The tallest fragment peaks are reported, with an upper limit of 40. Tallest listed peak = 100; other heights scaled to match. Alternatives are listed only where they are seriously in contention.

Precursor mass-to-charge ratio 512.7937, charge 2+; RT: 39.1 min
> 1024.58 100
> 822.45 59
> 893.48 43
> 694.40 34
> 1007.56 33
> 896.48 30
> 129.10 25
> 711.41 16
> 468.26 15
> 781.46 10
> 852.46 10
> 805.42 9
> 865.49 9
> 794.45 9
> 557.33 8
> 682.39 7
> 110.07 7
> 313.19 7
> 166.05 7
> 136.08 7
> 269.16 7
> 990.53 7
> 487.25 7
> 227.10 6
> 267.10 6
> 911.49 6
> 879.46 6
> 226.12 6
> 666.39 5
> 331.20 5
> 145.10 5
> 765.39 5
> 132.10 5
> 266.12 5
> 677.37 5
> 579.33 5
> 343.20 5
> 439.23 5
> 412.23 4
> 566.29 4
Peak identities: parent = 1024.58, b7 = 822.45, b8 = 893.48, y8 = 896.48, y4 = 468.26, y7 = 781.46, b7-NH3 = 805.42, a8 = 865.49, a7 = 794.45, b5 = 557.33, y6 = 682.39, Imm-H = 110.07, y3-H2O = 313.19, b2-NH3 = 227.10, y8-NH3 = 879.46, b2-H2O = 226.12, y3 = 331.20, y1 = 132.10, internal HQ = 266.12, b6-NH3 = 677.37, b3 = 343.20
Suggested sequence: KDVTLHQAL (99%)
Calculated monoisotopic mass: 1023.5713 Da
Precursor mass error: +1.5 ppm
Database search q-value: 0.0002
Neutral mass: 1023.573 Da
Residues the ladder does not order: T4-L5

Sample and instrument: The biological material was derived from Homo sapiens. The sample: material: primary tumor tissue (large intestine); clinical group: colorectal adenocarcinoma; extract: HLA class I peptides (W6/32 immunoprecipitation). Protease: none. Acquisition instrument: Orbitrap Ascend.